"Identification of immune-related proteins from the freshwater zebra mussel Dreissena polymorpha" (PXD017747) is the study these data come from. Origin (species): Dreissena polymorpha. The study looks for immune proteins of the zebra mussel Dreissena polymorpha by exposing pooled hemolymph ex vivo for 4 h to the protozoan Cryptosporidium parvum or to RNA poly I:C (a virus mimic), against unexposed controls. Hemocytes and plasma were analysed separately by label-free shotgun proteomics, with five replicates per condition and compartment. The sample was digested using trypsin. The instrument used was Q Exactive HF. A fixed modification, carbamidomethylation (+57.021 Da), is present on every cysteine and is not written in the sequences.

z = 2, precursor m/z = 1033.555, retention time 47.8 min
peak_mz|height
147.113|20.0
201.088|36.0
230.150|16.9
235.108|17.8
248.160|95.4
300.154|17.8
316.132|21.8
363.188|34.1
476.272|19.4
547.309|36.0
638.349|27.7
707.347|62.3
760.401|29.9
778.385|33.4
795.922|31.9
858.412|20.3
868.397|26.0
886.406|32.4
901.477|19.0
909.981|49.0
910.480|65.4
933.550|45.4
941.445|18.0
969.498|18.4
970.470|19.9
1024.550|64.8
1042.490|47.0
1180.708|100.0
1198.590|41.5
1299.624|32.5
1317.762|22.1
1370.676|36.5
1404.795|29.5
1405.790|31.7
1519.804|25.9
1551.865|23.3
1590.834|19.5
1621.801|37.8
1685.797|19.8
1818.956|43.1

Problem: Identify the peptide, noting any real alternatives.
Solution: EAVSQFSHPRPVAIALDTK
Reliability: secure

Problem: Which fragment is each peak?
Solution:
* 147.11 = y(1)
* 248.16 = y(2)
* 363.19 = y(3)
* 476.27 = y(4)
* 547.31 = y(5)
* 1180.71 = y(11)
* 1317.76 = y(12)
* 1404.80 = y(13)
* 1551.87 = y(14)
* 201.09 = b(2)
* 300.15 = b(3)
* 886.41 = b(8)
* 1519.80 = b(14)
* 760.40 = b(14)++
* 1590.83 = b(15)
* 795.92 = b(15)++
* 1818.96 = b(17)
* 909.98 = b(17)++
* 230.15 = y(2)-H2O
* 868.40 = b(8)-H2O
* 858.41 = a(8)
* 1024.55 = precursor-H2O++
* 235.11 = internal FS
* 910.48 = b(17)++ isotope
* 1405.79 = y(13) isotope

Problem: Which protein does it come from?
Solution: Pyruvate kinase (DPMN_181123, A0A9D4I507), residues 149 to 167.

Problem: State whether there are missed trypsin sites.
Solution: Count: 0.

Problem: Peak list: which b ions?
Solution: b2, b3, b8, b14, b15 and b17.